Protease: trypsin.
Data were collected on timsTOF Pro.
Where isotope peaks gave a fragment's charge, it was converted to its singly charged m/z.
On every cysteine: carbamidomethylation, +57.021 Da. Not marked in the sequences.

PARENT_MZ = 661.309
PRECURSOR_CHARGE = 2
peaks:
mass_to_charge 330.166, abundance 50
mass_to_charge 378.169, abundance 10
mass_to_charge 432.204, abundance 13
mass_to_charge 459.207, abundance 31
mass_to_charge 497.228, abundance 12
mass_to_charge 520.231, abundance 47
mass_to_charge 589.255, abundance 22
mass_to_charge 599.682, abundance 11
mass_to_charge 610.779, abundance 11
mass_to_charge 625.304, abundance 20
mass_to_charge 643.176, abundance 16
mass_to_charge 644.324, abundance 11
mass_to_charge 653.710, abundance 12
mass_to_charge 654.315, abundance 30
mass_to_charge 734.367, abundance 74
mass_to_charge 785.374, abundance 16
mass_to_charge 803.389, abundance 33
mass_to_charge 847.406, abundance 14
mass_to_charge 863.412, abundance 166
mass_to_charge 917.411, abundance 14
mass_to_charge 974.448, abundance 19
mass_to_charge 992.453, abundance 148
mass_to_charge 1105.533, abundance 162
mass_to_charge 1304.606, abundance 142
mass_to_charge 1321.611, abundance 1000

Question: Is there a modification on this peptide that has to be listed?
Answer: The answer is yes: hydroxyisobutyrylation on K6.

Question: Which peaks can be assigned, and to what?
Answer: 1321.61: p; 863.41: y6; 1105.53: y8; 992.45: y7; 734.37: y5; 330.17: b3; 520.23: y4; 459.21: b4; 974.45: y7-H2O; 917.41: b7; 432.20: y6^2

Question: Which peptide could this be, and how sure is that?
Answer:
#1 SELEEK[hydroxyisobutyryl]DTER - good, 90%